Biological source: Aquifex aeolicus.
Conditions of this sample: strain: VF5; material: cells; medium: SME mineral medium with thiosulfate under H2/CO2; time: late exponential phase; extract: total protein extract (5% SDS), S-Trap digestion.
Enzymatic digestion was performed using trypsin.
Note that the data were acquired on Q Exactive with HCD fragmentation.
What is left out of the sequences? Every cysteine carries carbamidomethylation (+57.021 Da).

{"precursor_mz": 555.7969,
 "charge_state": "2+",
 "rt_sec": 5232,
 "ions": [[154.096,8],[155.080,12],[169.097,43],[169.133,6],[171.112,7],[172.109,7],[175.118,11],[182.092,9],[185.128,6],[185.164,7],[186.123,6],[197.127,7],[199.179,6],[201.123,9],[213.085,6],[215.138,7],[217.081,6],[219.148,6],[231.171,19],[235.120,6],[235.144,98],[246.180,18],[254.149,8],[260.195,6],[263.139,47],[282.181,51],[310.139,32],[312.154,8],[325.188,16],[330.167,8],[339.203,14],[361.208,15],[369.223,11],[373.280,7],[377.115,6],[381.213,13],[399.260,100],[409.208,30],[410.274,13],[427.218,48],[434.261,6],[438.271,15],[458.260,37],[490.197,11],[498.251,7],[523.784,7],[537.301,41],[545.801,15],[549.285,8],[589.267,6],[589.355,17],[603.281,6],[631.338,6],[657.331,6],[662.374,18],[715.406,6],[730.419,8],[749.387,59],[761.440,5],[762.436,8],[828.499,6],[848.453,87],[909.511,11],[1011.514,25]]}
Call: VYVCSELLK, 99%
PTMs: only the fixed ones
Formula: C50H83N11O15S
Precursor mass error: +0.1 ppm
Explained intensity: 33%
Bonds covered: 6 of 8
Protein's organism: Aquifex aeolicus
Specificity: one end was not made by the enzyme
Residues the ladder does not order: S5-E6, L8-K9
Peak identities: a2 235.144, y2 260.195, b2 263.139, int(SEL-H2O) 312.154, int(SEL) 330.167, y3 373.280, int(CSE) 377.115, int(CSEL) 490.197, y5 589.355, y6 749.387, y7 848.453, y8 1011.514